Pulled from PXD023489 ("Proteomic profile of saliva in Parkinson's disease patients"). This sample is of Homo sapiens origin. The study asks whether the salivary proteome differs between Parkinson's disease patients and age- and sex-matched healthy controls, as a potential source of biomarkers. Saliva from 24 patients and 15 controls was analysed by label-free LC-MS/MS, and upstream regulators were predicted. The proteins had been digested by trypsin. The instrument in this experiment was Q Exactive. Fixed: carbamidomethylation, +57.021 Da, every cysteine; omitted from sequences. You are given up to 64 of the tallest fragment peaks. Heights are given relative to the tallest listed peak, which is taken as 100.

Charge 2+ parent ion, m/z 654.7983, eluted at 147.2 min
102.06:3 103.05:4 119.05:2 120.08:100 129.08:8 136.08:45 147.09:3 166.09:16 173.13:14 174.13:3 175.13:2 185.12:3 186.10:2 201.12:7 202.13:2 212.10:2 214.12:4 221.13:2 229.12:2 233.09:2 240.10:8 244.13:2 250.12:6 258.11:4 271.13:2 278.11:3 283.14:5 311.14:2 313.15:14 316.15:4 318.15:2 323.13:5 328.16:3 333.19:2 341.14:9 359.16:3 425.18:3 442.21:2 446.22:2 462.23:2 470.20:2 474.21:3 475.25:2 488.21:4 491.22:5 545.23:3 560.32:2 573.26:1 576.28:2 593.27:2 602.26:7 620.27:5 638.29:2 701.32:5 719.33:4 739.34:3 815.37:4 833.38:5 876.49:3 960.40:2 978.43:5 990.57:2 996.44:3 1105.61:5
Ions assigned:
y1	166.09
y2	313.15
b2	258.11
b6	620.27
b7	719.33
b8	833.38
b9	996.44
b2-H2O	240.10
b3-H2O	341.14
b4-H2O	488.21
b5-H2O	545.23
b6-H2O	602.26
b7-H2O	701.32
b8-H2O	815.37
b9-H2O	978.43
a1	102.06
internal VN	214.12
internal NY-CO	250.12
internal NY	278.11
internal GGVN	328.16
internal NYF	425.18
F immonium	120.08
Y immonium	136.08
Interpretation: EQTFGGVNYFF
Estimated confidence: secure
Other possibilities: none
Modifications: none; Chemical formula: C63H81N13O18; Calculated monoisotopic mass: 1307.5823 Da; Precursor mass error: -0.2 ppm; Share of listed intensity explained: 67%; From protein: Cystatin-S (CST4, P01036); Organism: Homo sapiens; Peptide ends: one end was not made by the enzyme; Order not shown by the fragments: E1-Q2, T3-G6